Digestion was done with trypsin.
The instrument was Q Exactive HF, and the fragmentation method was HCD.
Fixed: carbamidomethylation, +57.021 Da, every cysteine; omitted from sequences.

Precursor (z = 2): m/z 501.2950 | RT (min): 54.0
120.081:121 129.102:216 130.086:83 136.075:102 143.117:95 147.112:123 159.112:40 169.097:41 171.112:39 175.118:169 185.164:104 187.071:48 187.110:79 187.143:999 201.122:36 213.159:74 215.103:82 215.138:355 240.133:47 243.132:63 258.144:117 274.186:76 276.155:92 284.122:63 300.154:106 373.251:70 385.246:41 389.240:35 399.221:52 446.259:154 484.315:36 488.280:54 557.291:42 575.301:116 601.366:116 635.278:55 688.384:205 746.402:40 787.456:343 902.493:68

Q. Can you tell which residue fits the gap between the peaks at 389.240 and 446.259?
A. The difference is 57.019, which corresponds to glycine (G), residue mass 57.021.

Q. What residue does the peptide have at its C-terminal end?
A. Lysine, symbol K.

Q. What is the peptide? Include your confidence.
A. TLVLEGLEK
Assignment confidence: confident

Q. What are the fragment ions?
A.
| m/z | ion |
|---|---|
| 147.112 | y1+ |
| 276.155 | y2+ |
| 389.240 | y3+ |
| 446.259 | y4+ |
| 575.301 | y5+ |
| 688.384 | y6+ |
| 787.456 | y7+ |
| 215.138 | b2+ |
| 129.102 | y1-H2O+ |
| 130.086 | y1-NH3+ |
| 258.144 | y2-H2O+ |
| 557.291 | y5-H2O+ |
| 187.143 | a2+ |
| 143.117 | int(GL-CO) |
| 171.112 | int(GL) |
| 185.164 | int(LV-CO) |
| 187.071 | int(EG) |
| 213.159 | int(LV) |
| 243.132 | int(LE) |
| 300.154 | int(LEG) |
| 399.221 | int(VLEG) |